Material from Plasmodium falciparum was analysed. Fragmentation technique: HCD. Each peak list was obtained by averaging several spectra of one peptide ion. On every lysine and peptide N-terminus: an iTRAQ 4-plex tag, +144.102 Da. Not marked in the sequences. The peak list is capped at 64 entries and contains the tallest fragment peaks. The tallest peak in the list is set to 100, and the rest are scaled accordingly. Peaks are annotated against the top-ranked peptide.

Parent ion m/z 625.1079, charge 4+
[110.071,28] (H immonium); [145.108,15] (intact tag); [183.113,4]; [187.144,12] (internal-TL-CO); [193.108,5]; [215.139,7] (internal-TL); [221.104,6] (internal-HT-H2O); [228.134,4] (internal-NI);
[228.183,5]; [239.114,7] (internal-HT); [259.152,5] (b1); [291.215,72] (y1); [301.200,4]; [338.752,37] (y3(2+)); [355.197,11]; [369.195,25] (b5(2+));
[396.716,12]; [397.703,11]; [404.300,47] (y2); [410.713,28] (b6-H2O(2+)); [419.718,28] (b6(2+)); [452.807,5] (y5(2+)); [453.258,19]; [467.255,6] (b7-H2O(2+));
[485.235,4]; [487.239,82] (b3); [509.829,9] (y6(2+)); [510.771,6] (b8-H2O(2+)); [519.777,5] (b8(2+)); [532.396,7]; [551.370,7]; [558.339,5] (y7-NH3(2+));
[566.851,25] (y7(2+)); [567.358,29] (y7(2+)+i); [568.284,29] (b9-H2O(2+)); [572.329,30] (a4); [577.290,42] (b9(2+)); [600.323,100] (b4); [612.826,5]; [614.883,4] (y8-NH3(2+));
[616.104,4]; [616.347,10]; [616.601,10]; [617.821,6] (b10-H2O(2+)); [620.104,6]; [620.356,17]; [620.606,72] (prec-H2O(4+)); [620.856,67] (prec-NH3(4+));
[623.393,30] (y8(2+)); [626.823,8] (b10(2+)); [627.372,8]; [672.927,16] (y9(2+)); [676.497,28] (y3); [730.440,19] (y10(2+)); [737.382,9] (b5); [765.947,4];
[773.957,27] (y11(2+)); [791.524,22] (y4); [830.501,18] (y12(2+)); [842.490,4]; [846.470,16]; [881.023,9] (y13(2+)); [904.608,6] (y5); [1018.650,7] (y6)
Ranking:
#1 NNNIHTLSDVLNNIDKIK (99%)
Formula: C100[13C]9H185N30[15N]3O33 | Theoretical neutral mass: 2496.4026 Da